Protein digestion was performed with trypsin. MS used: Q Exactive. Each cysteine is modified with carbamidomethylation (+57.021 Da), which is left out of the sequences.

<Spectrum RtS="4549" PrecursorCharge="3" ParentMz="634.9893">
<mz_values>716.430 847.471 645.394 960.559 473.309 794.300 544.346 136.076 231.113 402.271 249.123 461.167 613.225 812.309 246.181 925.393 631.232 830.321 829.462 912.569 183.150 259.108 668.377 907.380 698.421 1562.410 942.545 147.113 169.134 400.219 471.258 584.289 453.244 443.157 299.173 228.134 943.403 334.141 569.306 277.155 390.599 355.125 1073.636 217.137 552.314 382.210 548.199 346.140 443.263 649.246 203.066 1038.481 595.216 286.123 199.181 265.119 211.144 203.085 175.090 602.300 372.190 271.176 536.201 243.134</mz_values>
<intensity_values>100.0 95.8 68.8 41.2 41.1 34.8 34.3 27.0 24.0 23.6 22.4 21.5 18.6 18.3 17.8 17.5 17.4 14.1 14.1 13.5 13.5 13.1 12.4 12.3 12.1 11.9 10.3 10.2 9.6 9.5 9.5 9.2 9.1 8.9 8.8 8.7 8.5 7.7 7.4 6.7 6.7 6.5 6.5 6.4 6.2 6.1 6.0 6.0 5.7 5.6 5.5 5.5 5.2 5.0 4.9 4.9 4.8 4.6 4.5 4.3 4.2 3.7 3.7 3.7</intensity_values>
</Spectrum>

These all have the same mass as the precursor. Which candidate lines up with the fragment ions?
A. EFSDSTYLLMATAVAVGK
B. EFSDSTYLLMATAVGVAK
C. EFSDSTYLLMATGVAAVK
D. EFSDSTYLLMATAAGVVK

Option: D; peptide: EFSDSTYLLMATAAGVVK.

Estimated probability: 99%
Annotated peaks: {"imm(Y)": 136.08, "y1": 147.11, "MA-CO internal": 175.09, "SD internal": 203.07, "MA internal": 203.09, "AGV internal": 228.13, "y2": 246.18, "a2": 249.12, "b2-H2O": 259.11, "TY internal": 265.12, "YL internal": 277.16, "AAGV internal": 299.17, "b3-H2O": 346.14, "y4": 402.27, "b4-H2O": 461.17, "y5": 473.31, "y6": 544.35, "b5-H2O": 548.20, "y7": 645.39, "b6-H2O": 649.25, "y8-H2O": 698.42, "y8": 716.43, "b7-H2O": 812.31, "y9-H2O": 829.46, "b7": 830.32, "y9": 847.47, "b8-H2O": 925.39, "y10-H2O": 942.55, "b8": 943.40, "y10": 960.56, "b9-H2O": 1038.48, "y11": 1073.64}